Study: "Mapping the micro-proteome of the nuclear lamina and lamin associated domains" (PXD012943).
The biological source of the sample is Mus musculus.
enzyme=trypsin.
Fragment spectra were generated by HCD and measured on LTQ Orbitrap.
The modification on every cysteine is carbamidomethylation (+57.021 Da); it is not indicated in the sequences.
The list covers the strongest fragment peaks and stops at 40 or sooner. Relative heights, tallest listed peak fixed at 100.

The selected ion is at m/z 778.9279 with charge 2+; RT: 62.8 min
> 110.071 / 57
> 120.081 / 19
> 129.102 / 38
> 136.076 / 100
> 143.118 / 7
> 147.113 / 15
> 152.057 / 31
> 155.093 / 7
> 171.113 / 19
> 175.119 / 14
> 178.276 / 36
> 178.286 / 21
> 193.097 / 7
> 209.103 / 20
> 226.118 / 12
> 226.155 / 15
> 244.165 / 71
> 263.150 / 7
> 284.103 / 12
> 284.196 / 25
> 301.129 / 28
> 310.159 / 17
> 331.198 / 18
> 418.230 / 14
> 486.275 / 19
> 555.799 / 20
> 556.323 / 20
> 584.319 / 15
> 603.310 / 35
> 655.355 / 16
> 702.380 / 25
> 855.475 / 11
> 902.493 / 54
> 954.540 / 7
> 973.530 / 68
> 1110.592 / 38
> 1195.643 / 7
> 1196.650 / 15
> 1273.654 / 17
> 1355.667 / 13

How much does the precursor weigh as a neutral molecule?
In daltons, 1555.841, from (m/z − 1.00728) × 2.

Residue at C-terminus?
Lysine, K.

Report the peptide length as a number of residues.
A total of 15 residues.

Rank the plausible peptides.
GLIYHASLVGQSSPK (very high, 99%)

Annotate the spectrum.
110.071 immonium H | 129.102 y1-18 | 136.076 immonium Y | 143.118 a2 | 147.113 y1 | 171.113 b2 | 209.103 HA internal | 226.155 y2-18 | 244.165 y2 | 284.196 b3 | 301.129 YH internal | 331.198 y3 | 418.230 y4 | 555.799 y11^2+ | 556.323 a5 | 584.319 b5 | 603.310 y6 | 655.355 b6 | 702.380 y7 | 855.475 b8 | 902.493 y9 | 954.540 b9 | 973.530 y10 | 1110.592 y11 | 1273.654 y12

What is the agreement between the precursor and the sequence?
Taking 778.9252 as the calculated m/z, the error equals +3.5 ppm.

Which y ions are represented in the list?
y1, y2, y3, y4, y6, y7, y9, y10, y11 and y12.

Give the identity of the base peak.
Ion: immonium Y. m/z: 136.076. Corresponds to the immonium ion of tyrosine.